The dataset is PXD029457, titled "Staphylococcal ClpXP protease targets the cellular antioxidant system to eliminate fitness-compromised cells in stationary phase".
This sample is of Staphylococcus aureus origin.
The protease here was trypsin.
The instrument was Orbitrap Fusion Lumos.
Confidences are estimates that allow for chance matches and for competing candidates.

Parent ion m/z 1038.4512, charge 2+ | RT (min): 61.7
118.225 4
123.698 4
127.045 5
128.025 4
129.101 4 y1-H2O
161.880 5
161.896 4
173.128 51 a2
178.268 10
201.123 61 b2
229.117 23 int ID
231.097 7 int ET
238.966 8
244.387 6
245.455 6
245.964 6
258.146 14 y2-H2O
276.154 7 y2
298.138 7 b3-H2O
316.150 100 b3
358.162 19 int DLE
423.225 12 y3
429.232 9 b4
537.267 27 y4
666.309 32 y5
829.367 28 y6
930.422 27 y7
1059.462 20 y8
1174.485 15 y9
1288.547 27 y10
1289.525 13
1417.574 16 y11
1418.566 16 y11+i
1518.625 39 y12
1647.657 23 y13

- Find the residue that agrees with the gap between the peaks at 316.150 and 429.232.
  The peaks are 113.082 apart, matching leucine or isoleucine (L/I) with residue mass 113.084.

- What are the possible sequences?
  SIDLETENDETYENFEK (0.99)

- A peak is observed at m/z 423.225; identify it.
  The signal at m/z 423.225 corresponds to y3, namely the last 3 residues (FEK), charge 1+.

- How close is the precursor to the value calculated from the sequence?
  With a calculated m/z of 1038.4500, the error comes to +1.1 ppm.